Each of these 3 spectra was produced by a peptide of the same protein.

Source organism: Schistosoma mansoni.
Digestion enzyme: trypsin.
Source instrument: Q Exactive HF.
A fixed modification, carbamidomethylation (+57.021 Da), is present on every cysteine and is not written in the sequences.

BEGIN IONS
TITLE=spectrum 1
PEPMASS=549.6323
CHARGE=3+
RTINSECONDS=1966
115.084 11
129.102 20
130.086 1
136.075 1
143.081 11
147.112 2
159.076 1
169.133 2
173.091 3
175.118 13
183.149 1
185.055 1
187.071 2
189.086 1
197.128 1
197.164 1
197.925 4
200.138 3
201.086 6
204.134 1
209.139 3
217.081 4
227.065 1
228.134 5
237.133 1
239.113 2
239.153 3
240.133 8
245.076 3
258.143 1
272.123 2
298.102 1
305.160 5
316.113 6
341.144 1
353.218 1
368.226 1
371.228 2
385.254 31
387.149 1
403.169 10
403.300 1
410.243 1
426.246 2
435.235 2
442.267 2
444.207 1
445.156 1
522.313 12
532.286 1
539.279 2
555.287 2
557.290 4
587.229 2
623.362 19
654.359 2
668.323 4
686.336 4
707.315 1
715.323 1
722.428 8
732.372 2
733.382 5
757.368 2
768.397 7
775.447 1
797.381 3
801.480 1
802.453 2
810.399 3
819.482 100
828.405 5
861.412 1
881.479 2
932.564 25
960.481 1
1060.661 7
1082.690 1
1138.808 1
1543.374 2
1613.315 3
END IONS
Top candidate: AAEDAEKLPVTHPIR
Reliability: 0.99
Explained peaks: y1 at 175.118, y3 at 385.254, y4 at 522.313, y5 at 623.362, y6 at 722.428, y7 at 819.482, y7^2 at 410.243, y8 at 932.564, y9 at 1060.661, b2 at 143.081, b3 at 272.123, b4 at 387.149, b6 at 587.229, b7 at 715.323, b8 at 828.405, y3-NH3 at 368.226, y7-NH3 at 802.453, b8-H2O at 810.399, internal DA-CO at 159.076, internal PV-CO at 169.133, internal AE-CO at 173.091, internal DA at 187.071, internal PV at 197.128, internal AE at 201.086, internal ED-CO at 217.081, internal ED-H2O at 227.065, internal TH at 239.113, internal EK-H2O at 240.133, internal ED at 245.076, internal EK at 258.143, internal AED-H2O at 298.102, internal AED at 316.113, internal EKL-H2O at 353.218, internal EKL at 371.228, internal PVTH at 435.235, internal AEKL at 442.267, internal DAEK at 444.207, internal EDAE at 445.156, internal PVTHP at 532.286

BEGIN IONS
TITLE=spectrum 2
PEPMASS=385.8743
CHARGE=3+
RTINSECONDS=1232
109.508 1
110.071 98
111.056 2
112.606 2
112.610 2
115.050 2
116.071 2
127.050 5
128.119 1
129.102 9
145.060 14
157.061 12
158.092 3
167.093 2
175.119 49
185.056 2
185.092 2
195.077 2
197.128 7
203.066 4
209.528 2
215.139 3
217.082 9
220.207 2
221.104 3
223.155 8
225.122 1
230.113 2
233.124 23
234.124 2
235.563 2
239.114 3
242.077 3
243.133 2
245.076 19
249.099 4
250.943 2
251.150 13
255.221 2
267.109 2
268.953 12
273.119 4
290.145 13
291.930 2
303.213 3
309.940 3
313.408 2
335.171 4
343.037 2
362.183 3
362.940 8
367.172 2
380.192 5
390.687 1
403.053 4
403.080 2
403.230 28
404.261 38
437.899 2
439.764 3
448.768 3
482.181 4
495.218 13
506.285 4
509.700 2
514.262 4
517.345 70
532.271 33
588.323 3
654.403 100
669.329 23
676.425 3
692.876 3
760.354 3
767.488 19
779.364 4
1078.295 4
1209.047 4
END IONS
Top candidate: GSDEIHITKR
Reliability: 0.99
Explained peaks: y1 at 175.119, y2 at 303.213, y3 at 404.261, y4 at 517.345, y5 at 654.403, y6 at 767.488, y7^2 at 448.768, y8^2 at 506.285, b2 at 145.060, y1-NH3 at 158.092, y7-H2O^2 at 439.764, b2-H2O at 127.050, b3-H2O at 242.077, internal SD-H2O at 185.056, internal IT-H2O at 197.128, internal SD at 203.066, internal IT at 215.139, internal DE-CO at 217.082, internal IH-CO at 223.155, internal EI-H2O at 225.122, internal EI at 243.133, internal DE at 245.076, internal IH at 251.150, internal EIH-H2O at 362.183, internal EIH at 380.192, internal DEIH at 495.218, H immonium at 110.071

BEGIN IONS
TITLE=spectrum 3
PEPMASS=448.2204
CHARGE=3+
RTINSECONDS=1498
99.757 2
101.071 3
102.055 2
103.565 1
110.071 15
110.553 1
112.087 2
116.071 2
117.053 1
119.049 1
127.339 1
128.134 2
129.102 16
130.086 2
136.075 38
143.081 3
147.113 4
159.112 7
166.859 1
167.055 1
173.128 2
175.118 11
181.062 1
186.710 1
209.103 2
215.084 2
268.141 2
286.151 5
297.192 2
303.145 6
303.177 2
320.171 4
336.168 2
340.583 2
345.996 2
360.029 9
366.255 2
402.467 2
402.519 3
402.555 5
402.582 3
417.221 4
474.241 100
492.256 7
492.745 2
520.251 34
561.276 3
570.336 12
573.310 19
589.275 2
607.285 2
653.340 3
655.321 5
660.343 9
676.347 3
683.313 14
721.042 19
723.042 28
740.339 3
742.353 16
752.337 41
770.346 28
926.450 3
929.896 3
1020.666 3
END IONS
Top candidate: YRAEYSVGNQR
Reliability: 0.99
Explained peaks: y1 at 175.118, y2 at 303.177, y3 at 417.221, y4 at 474.241, y5 at 573.310, y6 at 660.343, b2 at 320.171, b4 at 520.251, b5 at 683.313, b6 at 770.346, y2-NH3 at 286.151, b2-NH3 at 303.145, b6-H2O at 752.337, a4 at 492.256, a5 at 655.321, a6 at 742.353, Q immonium at 101.071, E immonium at 102.055, R-NH3 immonium at 112.087, Y immonium at 136.075

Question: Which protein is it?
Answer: 14-3-3 epsilon 2 (Q95W36).

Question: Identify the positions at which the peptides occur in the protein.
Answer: GSDEIHITKR (76-85), YRAEYSVGNQR (132-142), AAEDAEKLPVTHPIR (156-170).

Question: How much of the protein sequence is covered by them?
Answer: Coverage: 36 of 249 residues, 14%.